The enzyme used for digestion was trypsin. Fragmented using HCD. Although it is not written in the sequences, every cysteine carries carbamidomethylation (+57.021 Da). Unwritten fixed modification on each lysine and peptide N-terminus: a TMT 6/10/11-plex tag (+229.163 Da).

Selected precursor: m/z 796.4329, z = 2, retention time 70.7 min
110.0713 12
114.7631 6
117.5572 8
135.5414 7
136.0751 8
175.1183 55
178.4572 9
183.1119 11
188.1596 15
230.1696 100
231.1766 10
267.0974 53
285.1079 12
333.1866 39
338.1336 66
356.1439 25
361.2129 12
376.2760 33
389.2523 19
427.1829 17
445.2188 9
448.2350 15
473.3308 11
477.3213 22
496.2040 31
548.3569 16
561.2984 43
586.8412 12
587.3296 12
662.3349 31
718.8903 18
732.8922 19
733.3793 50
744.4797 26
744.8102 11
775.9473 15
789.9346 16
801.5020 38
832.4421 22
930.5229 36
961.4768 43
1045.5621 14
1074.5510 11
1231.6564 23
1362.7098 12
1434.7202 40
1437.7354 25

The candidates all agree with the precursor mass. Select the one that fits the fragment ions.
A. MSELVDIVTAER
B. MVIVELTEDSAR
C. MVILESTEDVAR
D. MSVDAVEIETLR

D, that is, MSVDAVEIETLR. How many b and y ions match? 4 for A, 4 for B, 3 for C and 12 for D.

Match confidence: 0.99
Identified fragments: 175.1183 is y1; 230.1696 is tag ion; 361.2129 is b1; 389.2523 is y3; 448.2350 is b2; 662.3349 is b4; 733.3793 is b5; 832.4421 is b6; 930.5229 is y8; 961.4768 is b7; 1045.5621 is y9; 1074.5510 is b8; 1231.6564 is y11